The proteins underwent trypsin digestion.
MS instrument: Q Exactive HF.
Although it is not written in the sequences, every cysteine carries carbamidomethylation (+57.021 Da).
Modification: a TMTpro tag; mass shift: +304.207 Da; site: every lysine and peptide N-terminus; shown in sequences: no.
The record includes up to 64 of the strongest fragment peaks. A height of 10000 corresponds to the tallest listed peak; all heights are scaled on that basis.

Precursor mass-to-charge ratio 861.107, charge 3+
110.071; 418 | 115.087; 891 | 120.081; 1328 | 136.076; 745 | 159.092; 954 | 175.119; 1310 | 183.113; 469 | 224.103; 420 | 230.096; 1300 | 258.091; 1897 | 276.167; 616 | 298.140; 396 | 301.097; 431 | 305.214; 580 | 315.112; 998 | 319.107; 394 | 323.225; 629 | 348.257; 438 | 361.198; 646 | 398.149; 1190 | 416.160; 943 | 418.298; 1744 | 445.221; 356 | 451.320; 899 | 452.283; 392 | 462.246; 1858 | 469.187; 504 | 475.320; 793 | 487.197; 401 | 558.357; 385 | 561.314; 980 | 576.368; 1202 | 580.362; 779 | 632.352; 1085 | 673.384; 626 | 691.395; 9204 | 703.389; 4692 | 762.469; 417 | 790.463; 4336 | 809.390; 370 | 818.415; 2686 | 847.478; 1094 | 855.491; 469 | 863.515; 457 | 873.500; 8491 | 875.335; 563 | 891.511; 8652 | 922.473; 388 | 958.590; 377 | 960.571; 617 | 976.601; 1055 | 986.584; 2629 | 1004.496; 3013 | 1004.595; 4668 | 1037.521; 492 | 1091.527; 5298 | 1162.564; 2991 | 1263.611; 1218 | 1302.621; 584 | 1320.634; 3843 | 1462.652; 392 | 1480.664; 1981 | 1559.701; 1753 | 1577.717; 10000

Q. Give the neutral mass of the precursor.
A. First m/z − 1.00728, then × 3: 2580.299 Da.

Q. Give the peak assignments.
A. 175.119 -> y(1) +R; 361.198 -> y(2) +W; 462.246 -> y(3) +T; 561.314 -> y(4) +V; 632.352 -> y(5) +A; 703.389 -> y(6) +A; 818.415 -> y(7) +D; 1004.496 -> y(8) +W; 1091.527 -> y(9) +S; 1162.564 -> y(10) +A; 1263.611 -> y(11) +T; 1320.634 -> y(12) +G; 1480.664 -> y(13) +C; 1577.717 -> y(14) +P; 418.298 -> b(1) +L; 475.320 -> b(2) +G; 576.368 -> b(3) +T; 691.395 -> b(4) +D; 790.463 -> b(5) +V; 891.511 -> b(6) +T; 1004.595 -> b(7) +L; 445.221 -> y(3)-NH3; 1302.621 -> y(12)-H2O; 1462.652 -> y(13)-H2O; 1559.701 -> y(14)-H2O; 558.357 -> b(3)-H2O; 673.384 -> b(4)-H2O; 873.500 -> b(6)-H2O; 986.584 -> b(7)-H2O; 762.469 -> a(5); 863.515 -> a(6); 976.601 -> a(7); 230.096 -> PC-CO internal; 258.091 -> PC internal; 301.097 -> CGT-H2O internal; 315.112 -> PCG internal; 319.107 -> CGT internal; 416.160 -> PCGT internal; 487.197 -> PCGTA internal; 159.092 -> W immonium; 305.214 -> cleaved tag

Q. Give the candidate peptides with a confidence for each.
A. LGTDVTLPCGTASWDAAVTWR
How sure: 99%

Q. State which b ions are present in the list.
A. b1, b2, b3, b4, b5, b6 and b7.

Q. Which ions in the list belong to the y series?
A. y1, y2, y3, y4, y5, y6, y7, y8, y9, y10, y11, y12, y13 and y14.

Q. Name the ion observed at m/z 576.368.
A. The ion at m/z 576.368 is b(3), corresponding to the first 3 residues (LGT), charge 1+.

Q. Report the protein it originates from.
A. Ciliary neurotrophic factor receptor subunit alpha (Cntfr, Q08406), residues 38 to 58.